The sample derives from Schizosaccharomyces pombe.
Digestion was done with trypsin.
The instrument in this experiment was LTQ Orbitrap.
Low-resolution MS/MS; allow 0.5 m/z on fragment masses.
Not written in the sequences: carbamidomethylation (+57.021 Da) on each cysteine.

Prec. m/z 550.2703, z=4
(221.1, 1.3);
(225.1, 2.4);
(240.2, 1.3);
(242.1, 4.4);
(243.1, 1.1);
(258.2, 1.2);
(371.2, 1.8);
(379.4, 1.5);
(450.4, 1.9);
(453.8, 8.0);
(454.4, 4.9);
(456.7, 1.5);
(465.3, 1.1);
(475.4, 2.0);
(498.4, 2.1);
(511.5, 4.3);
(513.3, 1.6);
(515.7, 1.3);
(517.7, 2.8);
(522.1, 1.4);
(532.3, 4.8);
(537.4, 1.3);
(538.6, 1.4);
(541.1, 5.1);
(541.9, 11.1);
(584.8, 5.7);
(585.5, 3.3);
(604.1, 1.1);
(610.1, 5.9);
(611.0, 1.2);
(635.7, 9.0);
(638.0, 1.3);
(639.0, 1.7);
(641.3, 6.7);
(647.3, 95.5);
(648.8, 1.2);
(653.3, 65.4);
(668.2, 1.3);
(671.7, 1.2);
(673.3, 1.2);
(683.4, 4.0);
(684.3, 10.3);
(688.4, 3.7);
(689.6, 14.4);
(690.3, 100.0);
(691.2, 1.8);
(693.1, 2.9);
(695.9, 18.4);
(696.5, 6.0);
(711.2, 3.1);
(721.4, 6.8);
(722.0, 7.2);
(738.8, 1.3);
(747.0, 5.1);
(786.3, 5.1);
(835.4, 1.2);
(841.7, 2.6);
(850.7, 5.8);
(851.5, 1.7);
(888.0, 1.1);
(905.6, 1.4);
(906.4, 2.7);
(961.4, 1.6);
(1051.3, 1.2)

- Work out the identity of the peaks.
  688.4 y6
906.4 y8 +AF
453.8 y8 2+
511.5 y9 2+ +D
584.8 y10 2+ +F
635.7 y11 2+ +T
693.1 y12 2+ +D
721.4 y13 2+ +G
850.7 y15 2+ +EE
653.3 y17 3+ +EK
695.9 y18 3+ +Q
242.1 b2 +IQ
225.1 b2-NH3
684.3 y12-NH3 2+ or y12-H2O 2+

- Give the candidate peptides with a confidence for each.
  IQEKEEGDTFDAFGNKIEK (prob. 0.99)

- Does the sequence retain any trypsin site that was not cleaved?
  2, located after K4 and K16.

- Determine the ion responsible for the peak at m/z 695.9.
  m/z 695.9, ion y18 3+, the last 18 residues (QEKEEGDTFDAFGNKIEK), charge 3+.

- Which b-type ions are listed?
  b2.

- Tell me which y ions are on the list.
  y6, y8, y9, y10, y11, y12, y13, y15, y17 and y18.